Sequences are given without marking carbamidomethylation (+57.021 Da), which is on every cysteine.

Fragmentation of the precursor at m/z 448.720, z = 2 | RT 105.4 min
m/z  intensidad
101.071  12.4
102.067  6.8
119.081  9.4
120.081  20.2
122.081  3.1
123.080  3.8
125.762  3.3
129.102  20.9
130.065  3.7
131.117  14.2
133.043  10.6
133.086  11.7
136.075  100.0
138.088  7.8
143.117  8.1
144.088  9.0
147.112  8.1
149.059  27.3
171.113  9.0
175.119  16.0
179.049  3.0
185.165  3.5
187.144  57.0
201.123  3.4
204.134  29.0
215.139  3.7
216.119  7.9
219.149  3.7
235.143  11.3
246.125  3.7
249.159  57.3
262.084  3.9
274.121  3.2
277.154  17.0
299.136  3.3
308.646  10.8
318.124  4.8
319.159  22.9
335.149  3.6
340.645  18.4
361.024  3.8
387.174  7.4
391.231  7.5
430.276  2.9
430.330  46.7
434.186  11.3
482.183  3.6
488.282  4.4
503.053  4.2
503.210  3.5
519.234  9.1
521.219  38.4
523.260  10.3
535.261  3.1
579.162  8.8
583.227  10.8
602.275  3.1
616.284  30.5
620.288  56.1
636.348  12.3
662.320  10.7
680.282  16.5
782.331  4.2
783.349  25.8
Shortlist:
1. IYVSDDGK, 99%
Mods: none
Chemical formula: C39H61N9O15
Share of listed intensity explained: 43%
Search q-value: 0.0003
Peak labels: 147.112: y(1) | 204.134: y(2) | 319.159: y(3) | 434.186: y(4) | 521.219: y(5) | 620.288: y(6) | 783.349: y(7) | 277.154: b(2) | 129.102: y(1)-18 | 503.210: y(5)-18 | 602.275: y(6)-18 | 249.159: a(2) | 136.075: Y immonium

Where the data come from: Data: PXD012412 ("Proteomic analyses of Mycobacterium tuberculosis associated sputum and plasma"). Organisms in this study: Mycobacterium tuberculosis and Homo sapiens. Sample conditions: extract: FASP tryptic digest. The peptides come from proteins digested with trypsin. Which instrument and fragmentation? Q Exactive and HCD.